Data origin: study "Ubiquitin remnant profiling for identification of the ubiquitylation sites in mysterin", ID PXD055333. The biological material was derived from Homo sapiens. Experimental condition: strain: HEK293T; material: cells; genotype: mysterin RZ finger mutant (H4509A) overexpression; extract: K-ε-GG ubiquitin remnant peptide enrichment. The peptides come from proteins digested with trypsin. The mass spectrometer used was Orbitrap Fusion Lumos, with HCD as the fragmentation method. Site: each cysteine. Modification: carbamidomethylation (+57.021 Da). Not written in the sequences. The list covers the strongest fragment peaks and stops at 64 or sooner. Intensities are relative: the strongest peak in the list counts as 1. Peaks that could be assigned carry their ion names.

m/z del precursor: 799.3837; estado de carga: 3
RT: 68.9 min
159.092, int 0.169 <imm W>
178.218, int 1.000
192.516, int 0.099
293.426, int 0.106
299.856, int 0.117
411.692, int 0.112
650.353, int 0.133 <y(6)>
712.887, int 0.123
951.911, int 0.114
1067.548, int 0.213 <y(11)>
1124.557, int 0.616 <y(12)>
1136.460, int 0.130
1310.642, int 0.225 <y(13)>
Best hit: K(gg)QQGEQICWGGSSSVMSLATK
Estimated confidence: possible
Observed mass: 2395.129 Da